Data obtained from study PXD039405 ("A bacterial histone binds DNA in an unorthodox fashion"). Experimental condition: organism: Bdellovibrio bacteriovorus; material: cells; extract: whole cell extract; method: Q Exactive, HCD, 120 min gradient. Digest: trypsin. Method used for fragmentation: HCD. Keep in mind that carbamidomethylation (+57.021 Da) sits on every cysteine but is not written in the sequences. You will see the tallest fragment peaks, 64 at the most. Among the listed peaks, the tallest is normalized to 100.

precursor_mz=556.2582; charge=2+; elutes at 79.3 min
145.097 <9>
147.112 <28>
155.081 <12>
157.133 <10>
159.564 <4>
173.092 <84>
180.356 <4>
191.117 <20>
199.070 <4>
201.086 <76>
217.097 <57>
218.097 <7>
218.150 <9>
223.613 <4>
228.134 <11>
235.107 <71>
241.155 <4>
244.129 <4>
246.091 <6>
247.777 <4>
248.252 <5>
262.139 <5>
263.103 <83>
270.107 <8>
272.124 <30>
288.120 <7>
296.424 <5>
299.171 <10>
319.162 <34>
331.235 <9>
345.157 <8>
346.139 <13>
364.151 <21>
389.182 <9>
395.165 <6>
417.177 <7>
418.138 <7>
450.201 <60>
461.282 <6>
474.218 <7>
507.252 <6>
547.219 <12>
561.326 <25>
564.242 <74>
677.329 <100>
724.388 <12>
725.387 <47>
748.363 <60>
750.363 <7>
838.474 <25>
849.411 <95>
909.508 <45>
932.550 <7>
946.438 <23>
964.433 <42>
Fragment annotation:
y(1) +K: 147.112
y(2) +D: 262.139
y(3) +G: 319.162
y(4) +M: 450.201
y(5) +N: 564.242
y(6) +L: 677.329
y(7) +A: 748.363
y(8) +T: 849.411
y(9) +D: 964.433
b(2) +FD: 263.103
b(3) +T: 364.151
y(2)-H2O: 244.129
y(5)-NH3: 547.219
y(9)-H2O: 946.438
y(9)-NH3 2+: 474.218
b(3)-H2O: 346.139
b(4)-H2O: 417.177
a(2): 235.107
int(TA-CO): 145.097
int(TA-H2O): 155.081
int(TA): 173.092
int(NM-CO): 218.097
int(LN): 228.134
int(NM): 246.091
int(DTA-H2O): 270.107
int(DTA): 288.120
int(ALN): 299.171
int(NMGD): 418.138
Rank 1: FDTALNMGDK (99%)
Bond coverage: 9 of 9 | Order not shown by the fragments: none